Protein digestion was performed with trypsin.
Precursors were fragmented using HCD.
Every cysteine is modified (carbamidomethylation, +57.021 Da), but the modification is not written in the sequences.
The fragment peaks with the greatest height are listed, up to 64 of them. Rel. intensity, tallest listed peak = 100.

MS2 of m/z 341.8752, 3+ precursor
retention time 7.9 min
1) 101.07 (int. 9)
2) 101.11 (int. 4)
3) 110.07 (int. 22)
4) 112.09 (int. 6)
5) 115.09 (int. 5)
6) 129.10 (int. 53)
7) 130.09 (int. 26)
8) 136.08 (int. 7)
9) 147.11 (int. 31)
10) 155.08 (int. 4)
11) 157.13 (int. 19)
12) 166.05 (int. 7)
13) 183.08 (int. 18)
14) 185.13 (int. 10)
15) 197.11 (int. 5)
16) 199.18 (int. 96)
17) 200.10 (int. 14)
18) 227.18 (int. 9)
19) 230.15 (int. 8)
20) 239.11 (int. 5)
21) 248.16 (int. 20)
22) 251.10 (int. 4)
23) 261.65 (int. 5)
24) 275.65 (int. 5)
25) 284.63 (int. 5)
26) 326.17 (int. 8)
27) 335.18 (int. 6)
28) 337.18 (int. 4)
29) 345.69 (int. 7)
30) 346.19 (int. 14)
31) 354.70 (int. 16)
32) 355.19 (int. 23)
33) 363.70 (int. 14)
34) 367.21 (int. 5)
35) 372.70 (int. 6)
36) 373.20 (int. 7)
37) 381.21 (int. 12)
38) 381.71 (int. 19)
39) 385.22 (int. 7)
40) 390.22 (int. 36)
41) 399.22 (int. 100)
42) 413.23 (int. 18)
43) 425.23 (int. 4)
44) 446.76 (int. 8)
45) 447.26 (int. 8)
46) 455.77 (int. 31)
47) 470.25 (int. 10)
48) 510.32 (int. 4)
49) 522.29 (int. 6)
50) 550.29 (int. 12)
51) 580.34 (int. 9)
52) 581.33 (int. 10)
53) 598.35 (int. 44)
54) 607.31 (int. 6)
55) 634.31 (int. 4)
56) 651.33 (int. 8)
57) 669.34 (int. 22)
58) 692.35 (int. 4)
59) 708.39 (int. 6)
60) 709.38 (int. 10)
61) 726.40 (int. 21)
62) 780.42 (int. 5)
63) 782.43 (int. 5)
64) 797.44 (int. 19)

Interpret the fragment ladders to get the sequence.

Precursor m/z 341.8752 at 3+ works out to 1022.604 Da neutral mass.

y series (read from the C-terminus; start 19.018, water plus a proton):
y1 147.11: +128.09 = K
y2 248.16: +101.05 = T
y3 385.22: +137.06 = H
y5 598.35: +213.13 = maybe G + R, or N + V; order not shown
y6 726.40: +128.05 = Q
y7 797.44: +71.04 = A
Delta mass, final y ion to intact peptide (MH+): 226.17 = possibly L/I + L/I

These steps get as far as <226.17>AQ<213.13>HTK, leaving the gaps open.

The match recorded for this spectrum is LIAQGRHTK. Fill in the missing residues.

226.17 Da is LI, whose residues add up to 226.168.
213.13 Da is GR, whose residues add up to 213.123.
Peptide mass: 1022.599 Da (calculated).

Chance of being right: 99%
Assigned peaks: 147.11 -> y1 +K; 248.16 -> y2 +T; 385.22 -> y3 +H; 598.35 -> y5 +GR; 726.40 -> y6 +Q; 363.70 -> y6(2+); 797.44 -> y7 +A; 399.22 -> y7(2+); 455.77 -> y8(2+) +I; 227.18 -> b2 +LI; 129.10 -> y1-H2O; 130.09 -> y1-NH3; 230.15 -> y2-H2O; 367.21 -> y3-H2O; 580.34 -> y5-H2O; 708.39 -> y6-H2O; 709.38 -> y6-NH3; 354.70 -> y6-H2O(2+); 355.19 -> y6-NH3(2+); 390.22 -> y7-H2O(2+); 446.76 -> y8-H2O(2+); 199.18 -> a2; 157.13 -> internal-IA-CO; 185.13 -> internal-IA; 200.10 -> internal-AQ; 239.11 -> internal-HT; 413.23 -> internal-AQGR; 101.07 -> immonium Q; 101.11 -> immonium K; 110.07 -> immonium H; 112.09 -> immonium R-NH3; 447.26 -> y8-H2O(2+) iso1